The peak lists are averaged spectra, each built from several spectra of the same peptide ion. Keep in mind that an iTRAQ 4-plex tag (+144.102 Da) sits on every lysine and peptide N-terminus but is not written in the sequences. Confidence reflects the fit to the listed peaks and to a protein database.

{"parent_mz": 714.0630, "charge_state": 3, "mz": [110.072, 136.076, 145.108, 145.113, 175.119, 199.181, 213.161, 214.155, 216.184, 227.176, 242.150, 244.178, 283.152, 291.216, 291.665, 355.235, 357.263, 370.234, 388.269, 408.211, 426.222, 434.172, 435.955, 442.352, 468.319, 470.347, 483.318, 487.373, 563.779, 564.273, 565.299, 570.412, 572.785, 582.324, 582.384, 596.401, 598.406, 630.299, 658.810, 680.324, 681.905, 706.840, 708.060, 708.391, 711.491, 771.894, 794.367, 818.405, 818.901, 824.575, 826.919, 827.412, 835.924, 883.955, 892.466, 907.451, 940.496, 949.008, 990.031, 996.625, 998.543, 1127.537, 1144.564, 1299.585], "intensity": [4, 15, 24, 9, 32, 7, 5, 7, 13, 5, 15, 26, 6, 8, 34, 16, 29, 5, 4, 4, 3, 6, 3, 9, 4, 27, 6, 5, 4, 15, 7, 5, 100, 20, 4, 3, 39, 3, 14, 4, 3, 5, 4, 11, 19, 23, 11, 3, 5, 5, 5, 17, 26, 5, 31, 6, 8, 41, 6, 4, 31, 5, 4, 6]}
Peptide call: VLLQILGDGYINDNHRR (0.99)
PTMs: only the fixed ones
Share of listed intensity explained: 87%
Assigned peaks: {"imm(H)": 110.072, "imm(Y)": 136.076, "tag ion": 145.108, "y1": 175.119, "internal LL-CO": 199.181, "internal LQ-CO": 214.155, "a1": 216.184, "internal LL": 227.176, "internal LQ": 242.150, "b1": 244.178, "y4-NH3²⁺": 283.152, "y4²⁺": 291.665, "internal LLQ": 355.235, "b2": 357.263, "internal NHR": 408.211, "a3": 442.352, "internal LLQI": 468.319, "b3": 470.347, "y9-H2O²⁺": 563.779, "y9-NH3²⁺": 564.273, "y4-NH3": 565.299, "a4": 570.412, "y9²⁺": 572.785, "y4": 582.324, "b4": 598.406, "y10²⁺": 630.299, "y11²⁺": 658.810, "y5-NH3": 680.324, "y12-NH3²⁺": 706.840, "p-H2O³⁺": 708.060, "p-NH3³⁺": 708.391, "b5": 711.491, "y13²⁺": 771.894, "y6-NH3": 794.367, "b6": 824.575, "y14-H2O²⁺": 826.919, "y14-NH3²⁺": 827.412, "y14²⁺": 835.924, "y15-NH3²⁺": 883.955, "y15²⁺": 892.466, "y7-NH3": 907.451, "y16-NH3²⁺": 940.496, "y16²⁺": 949.008, "b8": 996.625, "y9-NH3": 1127.537, "y9": 1144.564, "y11-NH3": 1299.585}

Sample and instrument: Source species: Plasmodium falciparum. These are HCD spectra.